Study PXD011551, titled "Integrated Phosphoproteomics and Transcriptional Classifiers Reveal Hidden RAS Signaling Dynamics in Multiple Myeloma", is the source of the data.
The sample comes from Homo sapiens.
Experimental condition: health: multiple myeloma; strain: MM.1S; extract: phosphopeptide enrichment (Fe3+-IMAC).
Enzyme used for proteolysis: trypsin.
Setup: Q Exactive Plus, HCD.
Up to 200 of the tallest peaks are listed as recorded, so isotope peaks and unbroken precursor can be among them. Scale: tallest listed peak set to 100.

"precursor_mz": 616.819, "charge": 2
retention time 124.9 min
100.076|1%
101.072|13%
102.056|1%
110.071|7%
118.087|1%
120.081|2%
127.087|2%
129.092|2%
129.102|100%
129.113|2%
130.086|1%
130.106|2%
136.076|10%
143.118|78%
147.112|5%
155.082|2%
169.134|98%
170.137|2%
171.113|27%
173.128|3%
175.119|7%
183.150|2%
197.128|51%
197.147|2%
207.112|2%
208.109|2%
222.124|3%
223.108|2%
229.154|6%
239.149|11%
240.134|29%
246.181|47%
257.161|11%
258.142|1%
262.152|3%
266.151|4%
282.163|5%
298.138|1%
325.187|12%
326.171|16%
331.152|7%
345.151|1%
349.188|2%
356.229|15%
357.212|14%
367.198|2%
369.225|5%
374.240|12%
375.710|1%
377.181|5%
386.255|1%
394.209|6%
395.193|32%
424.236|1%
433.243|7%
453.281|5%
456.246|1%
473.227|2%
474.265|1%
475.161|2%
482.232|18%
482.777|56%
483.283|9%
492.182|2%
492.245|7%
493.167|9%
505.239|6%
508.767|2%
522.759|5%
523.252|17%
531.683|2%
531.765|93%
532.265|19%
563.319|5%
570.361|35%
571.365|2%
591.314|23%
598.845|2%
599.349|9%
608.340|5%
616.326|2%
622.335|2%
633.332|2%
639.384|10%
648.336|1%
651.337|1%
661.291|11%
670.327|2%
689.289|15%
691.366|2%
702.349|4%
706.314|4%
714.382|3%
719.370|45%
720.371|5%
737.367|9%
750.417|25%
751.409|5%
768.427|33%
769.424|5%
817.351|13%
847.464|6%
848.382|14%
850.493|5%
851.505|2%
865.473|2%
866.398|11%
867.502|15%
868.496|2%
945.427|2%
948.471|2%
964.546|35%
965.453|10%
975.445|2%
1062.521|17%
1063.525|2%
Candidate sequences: {"AVPVES[+79.9663]PVQKV": 0.99}
Bonds covered: 7 of 10
Observed mass: 1231.623 Da
Peak identities: {"100.076": "y1-H2O", "101.072": "Imm-Q", "102.056": "Imm-E", "118.087": "y1", "143.118": "a2", "169.134": "internal VP-CO", "170.137": "internal VP-CO iso1", "171.113": "b2", "197.128": "internal VP", "229.154": "y2-NH3", "246.181": "y2", "257.161": "internal QK", "325.187": "internal PVQ", "326.171": "internal PVE", "356.229": "y3-H2O", "357.212": "y3-NH3", "374.240": "y3", "453.281": "internal PVQK", "482.777": "y9-H3PO4^2", "483.283": "y9-H3PO4^2 iso1", "492.182": "internal S[+79.9663]PVQ", "493.167": "internal PVES[+79.9663]", "522.759": "y9-H2O^2", "523.252": "y9-NH3^2", "531.765": "y9^2", "532.265": "y9^2 iso1", "570.361": "y5", "571.365": "y5 iso1", "639.384": "y6-H3PO4", "689.289": "internal PVES[+79.9663]PV", "737.367": "y6", "768.427": "y7-H3PO4", "769.424": "y7-H3PO4 iso1", "848.382": "y7-H2O", "866.398": "y7", "964.546": "y9-H3PO4", "1062.521": "y9", "1063.525": "y9 iso1"}